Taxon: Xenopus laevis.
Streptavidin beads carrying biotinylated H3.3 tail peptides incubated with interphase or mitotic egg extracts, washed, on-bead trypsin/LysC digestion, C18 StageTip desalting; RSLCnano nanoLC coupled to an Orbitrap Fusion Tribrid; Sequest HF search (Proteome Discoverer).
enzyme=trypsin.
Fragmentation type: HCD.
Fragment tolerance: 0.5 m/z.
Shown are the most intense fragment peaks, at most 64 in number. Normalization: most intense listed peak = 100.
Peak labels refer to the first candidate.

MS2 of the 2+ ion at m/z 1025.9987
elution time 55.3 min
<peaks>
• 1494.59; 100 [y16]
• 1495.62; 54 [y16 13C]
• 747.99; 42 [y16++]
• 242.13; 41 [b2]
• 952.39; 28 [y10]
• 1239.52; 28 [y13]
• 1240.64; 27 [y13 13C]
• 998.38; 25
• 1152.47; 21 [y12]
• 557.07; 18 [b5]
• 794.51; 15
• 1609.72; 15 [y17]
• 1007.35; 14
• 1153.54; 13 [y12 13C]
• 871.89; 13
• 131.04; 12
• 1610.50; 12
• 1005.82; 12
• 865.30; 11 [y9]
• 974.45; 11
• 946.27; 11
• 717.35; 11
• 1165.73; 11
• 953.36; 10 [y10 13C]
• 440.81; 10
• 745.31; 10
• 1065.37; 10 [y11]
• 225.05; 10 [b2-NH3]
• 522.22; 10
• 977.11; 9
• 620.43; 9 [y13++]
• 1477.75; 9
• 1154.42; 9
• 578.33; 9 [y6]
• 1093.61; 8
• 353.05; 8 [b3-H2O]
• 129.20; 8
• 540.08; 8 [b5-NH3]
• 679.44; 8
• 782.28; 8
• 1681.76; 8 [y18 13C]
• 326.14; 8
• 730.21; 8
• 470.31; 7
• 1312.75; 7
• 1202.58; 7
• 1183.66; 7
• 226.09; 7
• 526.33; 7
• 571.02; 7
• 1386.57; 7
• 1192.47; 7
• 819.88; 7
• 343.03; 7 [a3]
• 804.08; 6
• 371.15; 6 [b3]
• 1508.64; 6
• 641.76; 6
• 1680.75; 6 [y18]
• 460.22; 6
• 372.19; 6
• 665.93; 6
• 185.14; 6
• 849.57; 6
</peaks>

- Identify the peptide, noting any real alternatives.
  LQEADPSASSLSSSLSASASR
Estimated confidence: secure

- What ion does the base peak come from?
  At m/z 1494.59 the ion is y16, which denotes the last 16 residues (PSASSLSSSLSASASR), charge 1+.